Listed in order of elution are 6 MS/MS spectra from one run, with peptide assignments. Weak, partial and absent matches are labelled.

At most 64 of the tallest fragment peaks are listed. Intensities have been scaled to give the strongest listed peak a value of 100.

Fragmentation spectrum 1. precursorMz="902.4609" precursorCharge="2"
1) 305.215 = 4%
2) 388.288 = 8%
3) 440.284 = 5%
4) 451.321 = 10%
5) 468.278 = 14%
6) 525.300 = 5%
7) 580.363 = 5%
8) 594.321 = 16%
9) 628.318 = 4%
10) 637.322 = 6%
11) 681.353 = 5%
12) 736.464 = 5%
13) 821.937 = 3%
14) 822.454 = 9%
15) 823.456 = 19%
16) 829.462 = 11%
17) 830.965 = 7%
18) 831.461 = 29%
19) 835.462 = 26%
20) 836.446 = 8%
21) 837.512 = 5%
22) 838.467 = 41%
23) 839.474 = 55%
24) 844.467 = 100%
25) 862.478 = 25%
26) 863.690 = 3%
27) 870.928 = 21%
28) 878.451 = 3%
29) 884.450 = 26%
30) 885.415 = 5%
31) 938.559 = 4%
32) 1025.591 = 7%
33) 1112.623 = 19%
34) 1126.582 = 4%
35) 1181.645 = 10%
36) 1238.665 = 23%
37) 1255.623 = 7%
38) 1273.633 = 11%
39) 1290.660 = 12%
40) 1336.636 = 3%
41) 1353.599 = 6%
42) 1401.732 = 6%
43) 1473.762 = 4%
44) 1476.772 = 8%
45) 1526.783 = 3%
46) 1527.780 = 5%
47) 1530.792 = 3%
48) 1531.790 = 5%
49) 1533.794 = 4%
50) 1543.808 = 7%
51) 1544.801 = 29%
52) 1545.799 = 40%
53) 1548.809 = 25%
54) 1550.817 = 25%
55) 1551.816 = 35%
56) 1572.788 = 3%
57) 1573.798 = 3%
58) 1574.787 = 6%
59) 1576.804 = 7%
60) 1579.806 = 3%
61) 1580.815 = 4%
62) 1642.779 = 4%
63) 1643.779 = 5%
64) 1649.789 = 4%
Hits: {"[+304.2071]-YGS[+79.9663]SSTTREK[+304.2071]": "98%"}
What each peak is:
- 451.321: y1
- 580.363: y2
- 736.464: y3
- 837.512: y4
- 938.559: y5
- 1025.591: y6
- 1112.623: y7
- 1336.636: y9
- 468.278: b1
- 525.300: b2
- 1353.599: b9
- 1181.645: y8-H3PO4
- 1238.665: y9-H3PO4
- 594.321: b3-H3PO4
- 681.353: b4-H3PO4
- 1126.582: b8-H3PO4
- 1255.623: b9-H3PO4
- 628.318: b9-H3PO4++
- 440.284: a1
- 305.215: intact tag

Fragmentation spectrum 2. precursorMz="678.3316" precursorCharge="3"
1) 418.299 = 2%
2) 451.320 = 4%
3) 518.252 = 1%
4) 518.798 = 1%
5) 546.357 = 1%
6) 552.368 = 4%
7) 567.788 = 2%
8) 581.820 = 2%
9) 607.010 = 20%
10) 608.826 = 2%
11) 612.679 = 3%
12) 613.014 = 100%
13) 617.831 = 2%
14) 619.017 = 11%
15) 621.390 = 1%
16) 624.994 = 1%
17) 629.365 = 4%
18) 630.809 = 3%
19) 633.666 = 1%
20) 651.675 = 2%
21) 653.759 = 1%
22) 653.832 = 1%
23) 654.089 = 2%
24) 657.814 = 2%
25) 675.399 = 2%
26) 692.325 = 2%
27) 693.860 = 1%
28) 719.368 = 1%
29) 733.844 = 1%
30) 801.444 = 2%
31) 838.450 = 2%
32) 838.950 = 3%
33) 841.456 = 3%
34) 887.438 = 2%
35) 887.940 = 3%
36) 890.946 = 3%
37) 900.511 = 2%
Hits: {"[+304.2071]-LQEGS[+79.9663]VC[+57.0215]RS[+79.9663]TK[+304.2071]": "98%"}
What each peak is:
- 451.320: y1
- 552.368: y2
- 719.368: y3
- 518.252: y5++
- 567.788: y6++
- 418.299: b1
- 546.357: b2
- 675.399: b3
- 657.814: b8++
- 621.390: y3-H3PO4
- 518.798: y6-H3PO4++
- 630.809: y8-H3PO4++
- 801.444: b5-H3PO4
- 900.511: b6-H3PO4
- 608.826: b8-H3PO4++
- 692.325: b9-H3PO4++

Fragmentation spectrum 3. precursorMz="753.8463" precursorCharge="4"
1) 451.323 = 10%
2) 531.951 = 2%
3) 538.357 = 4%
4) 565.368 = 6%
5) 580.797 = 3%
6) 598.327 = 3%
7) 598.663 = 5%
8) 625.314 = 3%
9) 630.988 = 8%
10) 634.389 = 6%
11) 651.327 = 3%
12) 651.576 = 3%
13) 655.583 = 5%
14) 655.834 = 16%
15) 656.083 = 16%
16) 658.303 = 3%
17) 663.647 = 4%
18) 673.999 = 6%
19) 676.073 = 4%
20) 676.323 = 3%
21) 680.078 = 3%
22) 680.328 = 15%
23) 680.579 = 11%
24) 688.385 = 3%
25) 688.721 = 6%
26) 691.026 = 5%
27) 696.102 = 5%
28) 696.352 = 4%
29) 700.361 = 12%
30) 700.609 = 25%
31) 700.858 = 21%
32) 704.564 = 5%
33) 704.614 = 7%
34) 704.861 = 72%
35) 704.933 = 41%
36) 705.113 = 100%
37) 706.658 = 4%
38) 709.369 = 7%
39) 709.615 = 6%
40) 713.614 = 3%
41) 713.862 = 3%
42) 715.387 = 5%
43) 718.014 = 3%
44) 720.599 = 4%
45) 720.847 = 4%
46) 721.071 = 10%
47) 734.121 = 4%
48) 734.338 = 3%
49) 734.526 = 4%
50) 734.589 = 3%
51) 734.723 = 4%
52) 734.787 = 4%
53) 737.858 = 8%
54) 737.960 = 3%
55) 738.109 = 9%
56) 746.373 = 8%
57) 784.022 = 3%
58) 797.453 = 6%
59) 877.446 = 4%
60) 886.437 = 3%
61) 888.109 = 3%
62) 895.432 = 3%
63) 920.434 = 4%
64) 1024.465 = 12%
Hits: {"[+304.2071]-YYDYDNNS[+79.9663]K[+304.2071]HEYS[+79.9663]NK[+304.2071]": "65%", "[+304.2071]-YYDY[+79.9663]DNNSK[+304.2071]HEYS[+79.9663]NK[+304.2071]": "20%"}
The site of the modification is ambiguous.
What each peak is under the best match:
- 451.323: y1
- 565.368: y2
- 895.432: y4
- 531.951: y7+++
- 746.373: b3
- 1024.465: b5
- 663.647: b10+++
- 706.658: b11+++
- 634.389: y3-H3PO4
- 797.453: y4-H3PO4
- 877.446: b9-H3PO4++

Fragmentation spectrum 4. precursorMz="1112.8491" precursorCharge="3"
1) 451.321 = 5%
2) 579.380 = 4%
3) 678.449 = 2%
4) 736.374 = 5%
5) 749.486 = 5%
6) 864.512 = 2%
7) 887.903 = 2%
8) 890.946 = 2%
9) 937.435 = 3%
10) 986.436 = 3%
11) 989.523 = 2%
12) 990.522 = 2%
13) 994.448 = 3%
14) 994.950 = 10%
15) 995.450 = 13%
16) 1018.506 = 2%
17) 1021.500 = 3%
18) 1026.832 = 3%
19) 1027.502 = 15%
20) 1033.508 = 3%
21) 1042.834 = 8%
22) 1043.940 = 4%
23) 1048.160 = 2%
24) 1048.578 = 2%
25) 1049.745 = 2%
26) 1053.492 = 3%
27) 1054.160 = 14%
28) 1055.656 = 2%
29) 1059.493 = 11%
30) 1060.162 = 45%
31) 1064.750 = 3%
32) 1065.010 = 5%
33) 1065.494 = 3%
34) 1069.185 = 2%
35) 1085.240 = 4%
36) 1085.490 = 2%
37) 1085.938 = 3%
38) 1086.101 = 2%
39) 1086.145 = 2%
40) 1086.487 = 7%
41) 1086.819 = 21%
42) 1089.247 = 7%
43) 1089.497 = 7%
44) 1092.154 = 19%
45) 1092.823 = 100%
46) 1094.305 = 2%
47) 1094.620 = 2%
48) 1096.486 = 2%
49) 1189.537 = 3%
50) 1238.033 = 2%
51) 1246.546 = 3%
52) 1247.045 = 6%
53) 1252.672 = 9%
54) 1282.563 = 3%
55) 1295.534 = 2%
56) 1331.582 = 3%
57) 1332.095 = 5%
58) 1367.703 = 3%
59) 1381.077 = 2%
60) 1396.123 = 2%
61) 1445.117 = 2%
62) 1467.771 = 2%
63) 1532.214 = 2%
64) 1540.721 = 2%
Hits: {"[+304.2071]-RC[+57.0215]DNVSNSNY[+79.9663]NYVNGTTEDAVQK[+304.2071]": "30%", "[+304.2071]-RC[+57.0215]DNVSNSNYNY[+79.9663]VNGTTEDAVQK[+304.2071]": "30%", "[+304.2071]-RC[+57.0215]DNVSNS[+79.9663]NYNYVNGTTEDAVQK[+304.2071]": "15%", "[+304.2071]-RC[+57.0215]DNVS[+79.9663]NSNYNYVNGTTEDAVQK[+304.2071]": "10%"}
The site of the modification is ambiguous.
What each peak is under the best match:
- 451.321: y1
- 579.380: y2
- 678.449: y3
- 749.486: y4
- 864.512: y5
- 1252.672: y9
- 736.374: b3
- 1085.490: y16-NH3++
- 1018.506: b6-H2O

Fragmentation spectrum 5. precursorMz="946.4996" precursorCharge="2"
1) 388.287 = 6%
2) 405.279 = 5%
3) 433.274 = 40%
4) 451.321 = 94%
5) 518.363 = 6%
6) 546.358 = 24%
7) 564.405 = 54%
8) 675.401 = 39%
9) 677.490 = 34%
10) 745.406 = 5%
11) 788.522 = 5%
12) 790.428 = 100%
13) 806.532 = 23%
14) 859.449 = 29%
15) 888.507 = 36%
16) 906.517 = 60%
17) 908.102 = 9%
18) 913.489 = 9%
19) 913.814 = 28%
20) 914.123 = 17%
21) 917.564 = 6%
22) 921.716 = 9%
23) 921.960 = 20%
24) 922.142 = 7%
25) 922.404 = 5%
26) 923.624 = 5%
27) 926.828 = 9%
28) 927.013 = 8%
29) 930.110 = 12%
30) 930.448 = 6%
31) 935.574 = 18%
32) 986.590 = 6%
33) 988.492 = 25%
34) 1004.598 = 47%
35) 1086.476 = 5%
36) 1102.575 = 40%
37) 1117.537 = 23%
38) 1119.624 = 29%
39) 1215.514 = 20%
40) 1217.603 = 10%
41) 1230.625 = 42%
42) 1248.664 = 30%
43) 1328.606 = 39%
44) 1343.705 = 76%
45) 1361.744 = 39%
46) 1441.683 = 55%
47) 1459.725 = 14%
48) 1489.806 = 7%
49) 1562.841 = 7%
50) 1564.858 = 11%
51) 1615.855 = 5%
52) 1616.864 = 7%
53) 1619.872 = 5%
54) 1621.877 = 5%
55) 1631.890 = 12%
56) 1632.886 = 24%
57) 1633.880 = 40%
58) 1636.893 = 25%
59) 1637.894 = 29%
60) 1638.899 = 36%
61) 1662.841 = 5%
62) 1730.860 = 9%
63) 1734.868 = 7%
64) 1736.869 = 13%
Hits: {"[+304.2071]-QIEDS[+79.9663]EEIIK[+304.2071]": "99%"}
What each peak is:
- 451.321: y1
- 564.405: y2
- 677.490: y3
- 806.532: y4
- 935.574: y5
- 1102.575: y6
- 1217.603: y7
- 1459.725: y9
- 433.274: b1
- 546.358: b2
- 675.401: b3
- 790.428: b4
- 1086.476: b6
- 1215.514: b7
- 1328.606: b8
- 1441.683: b9
- 788.522: y4-H2O
- 917.564: y5-H2O
- 1004.598: y6-H3PO4
- 1119.624: y7-H3PO4
- 1248.664: y8-H3PO4
- 1361.744: y9-H3PO4
- 859.449: b5-H3PO4
- 988.492: b6-H3PO4
- 1117.537: b7-H3PO4
- 1230.625: b8-H3PO4
- 1343.705: b9-H3PO4
- 405.279: a1
- 518.363: a2

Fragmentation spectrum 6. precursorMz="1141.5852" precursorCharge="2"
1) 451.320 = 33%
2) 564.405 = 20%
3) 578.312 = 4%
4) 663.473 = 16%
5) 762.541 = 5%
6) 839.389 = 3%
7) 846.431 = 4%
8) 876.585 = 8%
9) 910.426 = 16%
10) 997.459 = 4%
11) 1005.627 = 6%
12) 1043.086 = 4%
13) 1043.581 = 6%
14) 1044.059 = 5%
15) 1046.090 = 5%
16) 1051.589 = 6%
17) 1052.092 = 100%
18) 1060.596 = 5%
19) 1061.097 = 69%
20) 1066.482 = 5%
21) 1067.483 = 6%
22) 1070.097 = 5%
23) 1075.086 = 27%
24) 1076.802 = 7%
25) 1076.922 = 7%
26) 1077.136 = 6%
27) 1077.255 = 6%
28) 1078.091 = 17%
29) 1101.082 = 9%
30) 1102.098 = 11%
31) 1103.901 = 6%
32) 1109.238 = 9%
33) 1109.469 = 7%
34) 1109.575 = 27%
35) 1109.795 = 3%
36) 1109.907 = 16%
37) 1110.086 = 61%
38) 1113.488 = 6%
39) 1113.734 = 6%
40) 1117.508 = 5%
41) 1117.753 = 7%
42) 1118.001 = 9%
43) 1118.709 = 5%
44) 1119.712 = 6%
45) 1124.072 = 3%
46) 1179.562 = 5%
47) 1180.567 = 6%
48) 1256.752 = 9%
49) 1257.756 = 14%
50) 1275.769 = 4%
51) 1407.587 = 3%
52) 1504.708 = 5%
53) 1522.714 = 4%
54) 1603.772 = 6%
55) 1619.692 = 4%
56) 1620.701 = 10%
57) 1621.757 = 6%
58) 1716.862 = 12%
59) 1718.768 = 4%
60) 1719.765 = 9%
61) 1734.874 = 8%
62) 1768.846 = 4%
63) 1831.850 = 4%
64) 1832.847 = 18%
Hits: {"[+304.2071]-GSEM[+15.9949]NASS[+79.9663]IENVVIK[+304.2071]": "95%"}
What each peak is:
- 451.320: y1
- 564.405: y2
- 663.473: y3
- 762.541: y4
- 876.585: y5
- 1005.627: y6
- 1118.709: y7
- 578.312: b3
- 839.389: b5
- 910.426: b6
- 997.459: b7
- 1619.692: b12
- 1718.768: b13
- 1831.850: b14
- 846.431: b6-CH4SO
- 1066.482: b8-H3PO4
- 1179.562: b9-H3PO4
- 1067.483: b8-H3PO4 isotope
- 1119.712: y7 isotope
- 1180.567: b9-H3PO4 isotope

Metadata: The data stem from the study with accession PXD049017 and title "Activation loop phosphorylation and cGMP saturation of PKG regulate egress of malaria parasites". Taxonomy: Plasmodium falciparum 3D7. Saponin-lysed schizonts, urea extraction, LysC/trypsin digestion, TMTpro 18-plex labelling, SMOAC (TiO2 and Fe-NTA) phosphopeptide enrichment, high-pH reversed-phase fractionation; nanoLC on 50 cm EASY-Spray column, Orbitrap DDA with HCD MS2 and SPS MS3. Conditions of this sample: strain: 3D7; material: schizonts; treatment: compound 2 for 2 h then washout for 15 min; extract: phosphopeptides (SMOAC TiO2 and Fe-NTA), high pH reversed-phase fraction; tmt mix: PKG-GFP control, pkg T695A and pkg T695E lines (rapamycin treated), 3 biological x 2 technical replicates; fraction: 4. Digestion of the proteins employed trypsin. Instrument and fragmentation method: Orbitrap Eclipse, CID.